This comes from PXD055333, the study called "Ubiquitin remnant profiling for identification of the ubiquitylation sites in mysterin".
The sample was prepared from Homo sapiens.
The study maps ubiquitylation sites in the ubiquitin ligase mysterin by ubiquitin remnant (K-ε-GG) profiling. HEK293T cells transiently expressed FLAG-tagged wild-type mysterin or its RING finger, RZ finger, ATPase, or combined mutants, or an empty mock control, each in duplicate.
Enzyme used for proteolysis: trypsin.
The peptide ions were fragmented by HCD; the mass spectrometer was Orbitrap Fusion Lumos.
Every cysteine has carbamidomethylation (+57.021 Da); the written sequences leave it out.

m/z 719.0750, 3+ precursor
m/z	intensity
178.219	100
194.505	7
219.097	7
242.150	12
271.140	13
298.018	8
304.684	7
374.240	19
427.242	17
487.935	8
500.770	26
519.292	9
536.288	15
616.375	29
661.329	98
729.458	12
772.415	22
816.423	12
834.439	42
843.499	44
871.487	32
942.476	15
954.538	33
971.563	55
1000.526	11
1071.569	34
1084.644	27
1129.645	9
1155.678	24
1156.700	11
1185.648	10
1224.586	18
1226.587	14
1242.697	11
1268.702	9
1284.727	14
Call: IK[+114.0429]DLSTVEALQNLK[+114.0429]NLK, weak
Measured neutral mass: 2154.203 Da
Marked peaks:
178.219	100	?
194.505	7	?
219.097	7	?
242.150	12	internal LQ
271.140	13	?
298.018	8	?
304.684	7	?
374.240	19	y(3)
427.242	17	b(7)-H2O^2
487.935	8	?
500.770	26	b(8)^2
519.292	9	?
536.288	15	b(9)^2
616.375	29	y(4)
661.329	98	?
729.458	12	y(5)
772.415	22	b(6)
816.423	12	?
834.439	42	?
843.499	44	y(6)
871.487	32	b(7)
942.476	15	?
954.538	33	y(7)-NH3
971.563	55	y(7)
1000.526	11	b(8)
1071.569	34	b(9)
1084.644	27	y(8)
1129.645	9	?
1155.678	24	y(9)
1156.700	11	?
1185.648	10	?
1224.586	18	?
1226.587	14	?
1242.697	11	?
1268.702	9	?
1284.727	14	y(10)